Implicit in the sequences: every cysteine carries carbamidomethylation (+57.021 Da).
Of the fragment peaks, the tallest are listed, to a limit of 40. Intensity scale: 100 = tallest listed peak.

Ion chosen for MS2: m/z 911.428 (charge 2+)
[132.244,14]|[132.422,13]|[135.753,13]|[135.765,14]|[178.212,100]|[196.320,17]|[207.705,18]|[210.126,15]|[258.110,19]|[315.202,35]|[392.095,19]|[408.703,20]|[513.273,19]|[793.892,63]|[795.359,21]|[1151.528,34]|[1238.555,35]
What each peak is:
y3 +PAK 315.202
y7 795.359
y11 1151.528
y12 +S 1238.555
b5 513.273
Potential peptides:
1. AIQEAASGIADYDSDPAK [0.90]
PTMs: none; Formula: C77H120N20O31; Intensity explained: 31%; Backbone bonds with an ion: 5 of 17; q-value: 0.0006; From protein: Importin-11 isoform X1 (LOC113503327, A0A7E5WLI0); Position in protein: 828-845; Observed mass: 1820.841 Da; Residues whose order the peaks leave open: A1-A5, G8-D11, Y12-D15, P16-K18

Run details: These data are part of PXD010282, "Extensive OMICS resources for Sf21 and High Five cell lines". The study covers Spodoptera frugiperda and Trichoplusia ni. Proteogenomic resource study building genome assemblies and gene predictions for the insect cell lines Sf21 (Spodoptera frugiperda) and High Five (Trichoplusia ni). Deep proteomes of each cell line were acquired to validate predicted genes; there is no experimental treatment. Recorded for this sample: strain: High Five; material: cells; extract: tryptic peptides, high pH reversed-phase prefractionated; method: MaxQuant Andromeda peak list, HCD FTMS. Proteins were digested with trypsin. The peak lists were processed by MaxQuant, which moves fragments of known charge to their 1+ m/z.